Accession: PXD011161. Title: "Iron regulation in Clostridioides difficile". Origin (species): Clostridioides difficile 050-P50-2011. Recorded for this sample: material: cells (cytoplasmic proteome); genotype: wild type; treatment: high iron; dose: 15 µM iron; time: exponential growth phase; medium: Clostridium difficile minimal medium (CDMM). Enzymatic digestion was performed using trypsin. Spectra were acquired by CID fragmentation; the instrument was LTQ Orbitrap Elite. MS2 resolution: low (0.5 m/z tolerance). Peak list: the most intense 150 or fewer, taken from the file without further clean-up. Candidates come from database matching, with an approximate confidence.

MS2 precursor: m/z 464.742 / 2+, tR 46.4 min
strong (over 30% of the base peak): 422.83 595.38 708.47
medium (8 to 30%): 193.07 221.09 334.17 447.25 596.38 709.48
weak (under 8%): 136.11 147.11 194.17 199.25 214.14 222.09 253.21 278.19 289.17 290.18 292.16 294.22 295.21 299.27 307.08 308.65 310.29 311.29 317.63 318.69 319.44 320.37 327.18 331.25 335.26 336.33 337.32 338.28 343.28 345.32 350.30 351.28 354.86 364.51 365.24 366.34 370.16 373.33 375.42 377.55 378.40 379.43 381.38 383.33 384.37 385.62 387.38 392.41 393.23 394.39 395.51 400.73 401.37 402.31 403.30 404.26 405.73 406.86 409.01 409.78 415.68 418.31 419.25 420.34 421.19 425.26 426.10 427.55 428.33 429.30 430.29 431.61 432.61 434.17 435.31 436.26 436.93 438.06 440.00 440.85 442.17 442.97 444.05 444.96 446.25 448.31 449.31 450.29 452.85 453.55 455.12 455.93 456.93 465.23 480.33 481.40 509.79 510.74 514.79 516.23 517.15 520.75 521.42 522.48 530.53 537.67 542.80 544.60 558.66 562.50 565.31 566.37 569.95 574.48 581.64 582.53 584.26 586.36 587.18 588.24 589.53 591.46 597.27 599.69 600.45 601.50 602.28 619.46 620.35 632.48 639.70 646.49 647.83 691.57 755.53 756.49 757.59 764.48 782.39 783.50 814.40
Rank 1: GYIDGIYK
ID confidence: 0.99
Modified residues: none; Molecular formula: C44H65N9O13; Calculated monoisotopic mass: 927.4702 Da; Bonds covered: 6 of 7; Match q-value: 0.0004; Order not fixed by the main ion series: G5-I6
Annotation: imm(Y) at 136.11; a2+ at 193.07; b2+ at 221.09; y2+ at 310.29; b3+ at 334.17; y6++ at 354.86; y7++ at 436.26; b4+ at 449.31; b4+ iso1 at 450.29; precursor-H2O++ at 455.93; y4+ at 480.33; y4+ iso1 at 481.40; y5+ at 595.38; y5+ iso1 at 596.38; b6+ at 619.46; b6+ iso1 at 620.35; y6+ at 708.47; y6+ iso1 at 709.48; b7+ at 782.39; b7+ iso1 at 783.50